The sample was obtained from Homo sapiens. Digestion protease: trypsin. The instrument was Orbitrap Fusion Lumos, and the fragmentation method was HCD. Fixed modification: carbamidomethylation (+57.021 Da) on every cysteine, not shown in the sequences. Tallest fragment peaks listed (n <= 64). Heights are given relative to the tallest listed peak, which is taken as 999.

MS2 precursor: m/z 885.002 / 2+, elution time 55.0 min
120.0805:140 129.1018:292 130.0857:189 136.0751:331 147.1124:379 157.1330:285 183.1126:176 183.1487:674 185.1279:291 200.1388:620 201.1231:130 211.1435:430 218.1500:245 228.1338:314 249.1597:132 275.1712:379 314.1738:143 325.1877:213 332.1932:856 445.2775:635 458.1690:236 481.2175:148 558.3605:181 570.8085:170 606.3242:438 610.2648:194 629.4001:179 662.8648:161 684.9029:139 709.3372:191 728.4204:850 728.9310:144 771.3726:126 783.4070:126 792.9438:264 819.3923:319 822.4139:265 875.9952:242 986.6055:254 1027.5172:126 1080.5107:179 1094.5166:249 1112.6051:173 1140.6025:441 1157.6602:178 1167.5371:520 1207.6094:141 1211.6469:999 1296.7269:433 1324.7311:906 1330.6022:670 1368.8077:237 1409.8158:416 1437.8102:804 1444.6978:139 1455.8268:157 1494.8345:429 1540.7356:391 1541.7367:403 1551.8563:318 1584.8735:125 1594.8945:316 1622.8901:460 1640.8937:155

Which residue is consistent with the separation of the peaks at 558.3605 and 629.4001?
The gap is 71.0396, which matches alanine (A), residue mass 71.0371.

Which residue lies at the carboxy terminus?
Lysine, i.e. K.

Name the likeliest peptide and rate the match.
ALESPERPFLAILGGAK, 99%

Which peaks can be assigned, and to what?
y1 147.11
y2 218.15
y3 275.17
y4 332.19
y5 445.28
y6 558.36
y7 629.40
y10 986.61
y13 1368.81
y13++ 684.90
y14 1455.83
y14++ 728.42
y15 1584.87
y15++ 792.94
b2 185.13
b3 314.17
b7 783.41
b9 1027.52
b10 1140.60
b10++ 570.81
b11 1211.65
b11++ 606.32
b12 1324.73
b12++ 662.86
b13 1437.81
b14 1494.83
b15 1551.86
b16 1622.89
y1-H2O 129.10
y1-NH3 130.09
y2-H2O 200.14
y2-NH3 201.12
a2 157.13
a10 1112.61
a12 1296.73
a13 1409.82
a16 1594.89
p-H2O++ 876.00
int LGG 228.13
imm(F) 120.08

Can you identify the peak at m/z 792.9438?
At m/z 792.9438: y15++, corresponding to the last 15 residues (ESPERPFLAILGGAK), charge 2+.

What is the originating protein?
Phosphoglycerate kinase 1 (PGK1, P00558), residues 200 to 216.

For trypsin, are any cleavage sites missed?
No missed sites.